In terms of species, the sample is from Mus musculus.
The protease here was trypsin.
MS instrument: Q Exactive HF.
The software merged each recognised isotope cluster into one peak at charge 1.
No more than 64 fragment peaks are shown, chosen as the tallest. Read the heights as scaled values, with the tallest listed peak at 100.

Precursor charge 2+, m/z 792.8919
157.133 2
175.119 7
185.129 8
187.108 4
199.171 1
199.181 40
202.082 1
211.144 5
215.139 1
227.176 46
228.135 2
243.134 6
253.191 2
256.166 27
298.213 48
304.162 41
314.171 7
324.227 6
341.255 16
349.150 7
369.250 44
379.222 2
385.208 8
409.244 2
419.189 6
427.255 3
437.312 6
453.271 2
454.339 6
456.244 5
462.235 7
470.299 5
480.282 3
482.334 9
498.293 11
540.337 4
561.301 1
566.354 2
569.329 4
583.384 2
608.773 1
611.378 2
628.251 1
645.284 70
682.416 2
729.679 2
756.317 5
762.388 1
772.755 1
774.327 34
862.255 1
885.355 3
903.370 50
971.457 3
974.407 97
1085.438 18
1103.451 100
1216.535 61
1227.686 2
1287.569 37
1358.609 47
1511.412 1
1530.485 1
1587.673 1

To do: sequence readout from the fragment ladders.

The neutral mass of the precursor (m/z 792.8919, 2+) is 1583.769 Da.

y ladder, starting at 19.018 for water plus a proton, read from the C-terminus:
y1 175.119: +156.101 = R
y2 304.162: +129.043 = E
y3 419.189: +115.027 = D
y5 645.284: +226.095 = a gap (could be E + P, in either order)
y6 774.327: +129.043 = E
y7 903.370: +129.043 = E
y8 974.407: +71.037 = A
y9 1103.451: +129.044 = E
y10 1216.535: +113.084 = L/I
y11 1287.569: +71.034 = A
y12 1358.609: +71.040 = A
Step from the last y ion to MH+: 226.17 = tentatively L/I + L/I

With a proton (1.007) as the starting point, the b ladder from the N-terminus reads:
b2 227.176: +226.169 = tentatively L/I + L/I
b3 298.213: +71.037 = A
b4 369.250: +71.037 = A
b5 482.334: +113.084 = L/I
b6 611.378: +129.044 = E
b7 682.416: +71.038 = A

Partial sequence: [gap 226.169]AALEAEE[gap 226.095]DER. Read L as L or I.

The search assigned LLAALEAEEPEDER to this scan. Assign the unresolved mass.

LL weighs 226.168, for the gap of 226.169.
PE weighs 226.095, for the gap of 226.095.
Calculated mass 1583.768 Da; observed 1583.769 Da.

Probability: 0.99
What each peak is: y1 = 175.119, y2 = 304.162, y3 = 419.189, y5 = 645.284, y6 = 774.327, y7 = 903.370, y8 = 974.407, y9 = 1103.451, y10 = 1216.535, y10(2+) = 608.773, y11 = 1287.569, y12 = 1358.609, b2 = 227.176, b3 = 298.213, b4 = 369.250, b5 = 482.334, b6 = 611.378, b7 = 682.416, y6-H2O = 756.317, y7-H2O = 885.355, y9-H2O = 1085.438, a2 = 199.181, a4 = 341.255, a5 = 454.339, a6 = 583.384, internal LA-CO = 157.133, internal LA = 185.129, internal LE-CO = 215.139, internal LE = 243.134, internal LAA = 256.166, internal ALE = 314.171, internal AALE = 385.208